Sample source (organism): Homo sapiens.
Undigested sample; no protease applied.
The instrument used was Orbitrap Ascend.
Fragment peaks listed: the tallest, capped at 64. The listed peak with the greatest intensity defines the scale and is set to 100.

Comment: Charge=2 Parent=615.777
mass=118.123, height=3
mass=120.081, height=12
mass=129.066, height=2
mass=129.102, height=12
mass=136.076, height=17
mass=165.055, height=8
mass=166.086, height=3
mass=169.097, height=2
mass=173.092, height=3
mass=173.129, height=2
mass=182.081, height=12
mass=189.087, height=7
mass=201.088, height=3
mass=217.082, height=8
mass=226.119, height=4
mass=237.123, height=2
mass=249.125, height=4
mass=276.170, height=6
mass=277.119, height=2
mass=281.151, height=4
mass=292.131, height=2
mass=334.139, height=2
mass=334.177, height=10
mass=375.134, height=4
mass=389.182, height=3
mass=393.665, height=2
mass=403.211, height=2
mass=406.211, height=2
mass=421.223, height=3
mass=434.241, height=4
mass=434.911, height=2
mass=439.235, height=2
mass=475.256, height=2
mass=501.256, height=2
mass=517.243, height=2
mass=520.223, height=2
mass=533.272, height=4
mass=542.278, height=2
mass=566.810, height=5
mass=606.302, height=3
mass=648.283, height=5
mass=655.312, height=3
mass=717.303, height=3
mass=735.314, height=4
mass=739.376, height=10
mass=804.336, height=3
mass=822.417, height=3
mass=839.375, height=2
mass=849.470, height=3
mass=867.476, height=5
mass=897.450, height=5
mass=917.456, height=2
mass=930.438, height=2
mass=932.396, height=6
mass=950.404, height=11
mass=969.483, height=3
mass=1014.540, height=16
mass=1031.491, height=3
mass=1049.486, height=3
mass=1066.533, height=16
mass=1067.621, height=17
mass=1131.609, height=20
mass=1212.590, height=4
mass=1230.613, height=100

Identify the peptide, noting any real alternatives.
1. MPQYQSSQVY (confidence 99%)

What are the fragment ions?
136.08 [immonium Y], 182.08 [y1], 950.40 [b8], 932.40 [b8-H2O], 648.28 [b5], 281.15 [y2], 735.31 [b6], 717.30 [b6-H2O], 804.34 [b7-H2O], 520.22 [b4]
Another precursor seems to contribute: SEFKYNKPAF (2+, m/z 615.81): 166.09 [y1], 217.08 [b2], 237.12 [y2], 334.18 [y3], 655.31 [b5], 739.38 [y6], 867.48 [y7], 897.45 [b7], 1014.54 [y8]